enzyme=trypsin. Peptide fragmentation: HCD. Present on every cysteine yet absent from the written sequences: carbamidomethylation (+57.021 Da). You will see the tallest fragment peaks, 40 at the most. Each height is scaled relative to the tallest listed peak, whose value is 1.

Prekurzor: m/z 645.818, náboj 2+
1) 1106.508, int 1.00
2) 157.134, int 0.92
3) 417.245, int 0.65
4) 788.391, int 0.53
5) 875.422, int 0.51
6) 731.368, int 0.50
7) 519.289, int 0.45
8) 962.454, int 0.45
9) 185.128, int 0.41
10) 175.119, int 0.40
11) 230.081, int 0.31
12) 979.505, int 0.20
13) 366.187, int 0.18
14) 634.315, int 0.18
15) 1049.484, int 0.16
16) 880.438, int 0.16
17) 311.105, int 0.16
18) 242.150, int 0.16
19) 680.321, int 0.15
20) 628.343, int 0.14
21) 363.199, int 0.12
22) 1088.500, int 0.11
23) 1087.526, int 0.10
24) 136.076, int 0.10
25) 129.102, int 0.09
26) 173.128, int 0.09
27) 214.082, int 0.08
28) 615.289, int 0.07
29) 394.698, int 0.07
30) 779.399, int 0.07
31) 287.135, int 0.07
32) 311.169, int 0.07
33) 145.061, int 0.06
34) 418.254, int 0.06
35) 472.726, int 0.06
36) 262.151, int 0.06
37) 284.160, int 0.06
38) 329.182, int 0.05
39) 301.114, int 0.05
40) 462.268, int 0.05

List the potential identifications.
AIGSSSGPN(deam)GVTSR
P(correct): 99%
Other contenders: none found

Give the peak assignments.
| m/z | ion |
|---|---|
| 145.061 | internal-GS |
| 157.134 | a2 |
| 175.119 | y1 |
| 185.128 | b2 |
| 242.150 | b3 |
| 262.151 | y2 |
| 311.169 | b4-H2O |
| 329.182 | b4 |
| 363.199 | y3 |
| 366.187 | y7^2+ |
| 394.698 | y8^2+ |
| 462.268 | y4 |
| 472.726 | y10-H2O^2+ |
| 519.289 | y5 |
| 634.315 | y6 |
| 731.368 | y7 |
| 788.391 | y8 |
| 875.422 | y9 |
| 962.454 | y10 |
| 1049.484 | y11 |
| 1088.500 | y12-H2O |
| 1106.508 | y12 |

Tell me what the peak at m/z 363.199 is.
The peak at m/z 363.199 is the ion y3, which here means the last 3 residues (TSR), charge 1+.

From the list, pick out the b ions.
b2, b3 and b4.

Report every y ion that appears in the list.
y1, y2, y3, y4, y5, y6, y7, y8, y9, y10, y11 and y12.